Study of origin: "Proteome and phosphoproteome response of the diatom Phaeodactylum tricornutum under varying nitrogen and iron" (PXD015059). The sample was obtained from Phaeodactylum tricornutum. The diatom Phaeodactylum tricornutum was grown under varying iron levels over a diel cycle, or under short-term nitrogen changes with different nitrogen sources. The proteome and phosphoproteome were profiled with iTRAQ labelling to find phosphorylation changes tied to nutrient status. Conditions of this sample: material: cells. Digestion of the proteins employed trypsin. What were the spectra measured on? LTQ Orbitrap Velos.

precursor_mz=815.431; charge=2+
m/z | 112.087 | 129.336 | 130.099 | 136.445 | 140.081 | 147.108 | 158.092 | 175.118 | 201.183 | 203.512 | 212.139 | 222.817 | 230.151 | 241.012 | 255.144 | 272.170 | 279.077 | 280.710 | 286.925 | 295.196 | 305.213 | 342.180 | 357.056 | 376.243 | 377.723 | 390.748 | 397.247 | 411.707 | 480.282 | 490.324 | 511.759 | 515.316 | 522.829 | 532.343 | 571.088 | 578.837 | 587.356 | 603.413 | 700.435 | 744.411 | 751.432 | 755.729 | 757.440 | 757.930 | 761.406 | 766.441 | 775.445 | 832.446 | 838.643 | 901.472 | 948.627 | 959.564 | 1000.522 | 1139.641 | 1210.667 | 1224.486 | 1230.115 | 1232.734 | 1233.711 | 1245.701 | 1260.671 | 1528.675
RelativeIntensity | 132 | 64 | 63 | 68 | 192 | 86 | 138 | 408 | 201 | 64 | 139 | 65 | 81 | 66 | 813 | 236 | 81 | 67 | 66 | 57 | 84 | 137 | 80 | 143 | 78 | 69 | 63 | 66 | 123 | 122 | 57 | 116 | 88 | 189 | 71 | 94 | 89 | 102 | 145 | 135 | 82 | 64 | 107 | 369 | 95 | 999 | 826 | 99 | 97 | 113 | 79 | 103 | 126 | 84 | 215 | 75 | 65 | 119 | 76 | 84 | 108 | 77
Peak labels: p-H3PO4++ at 766.44, y2-NH3 at 255.14, y1 at 175.12, y2 at 272.17, b2 at 532.34, b4-H3PO4 at 700.44, b1 at 376.24, y1-NH3 at 158.09, y3-NH3 at 342.18, R-NH3 immonium at 112.09, y10-H3PO4 at 1000.52, b7-H3PO4++ at 480.28, b2-NH3 at 515.32, y9-H3PO4 at 901.47, b7-H3PO4 at 959.56, a3 at 603.41, y8 at 832.45, y7 at 761.41, b9-H3PO4++ at 587.36
ID: (+304.21)-ARVS(+79.97)ASTLTSPR (prob. 98%)
Modified residues: an iTRAQ 8-plex tag on the N-terminus and phosphorylation on S4
Formula: C58[13C]7H117N21[15N]O24P
Monoisotopic mass: 1628.8554 Da
Explained intensity: 47%
Bonds covered: 6 of 11
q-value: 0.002
From protein: Uncharacterized protein (PTTT1_LOCUS19151, A0A8J9X2U3)
Residues: 655-666
Measured neutral mass: 1628.847 Da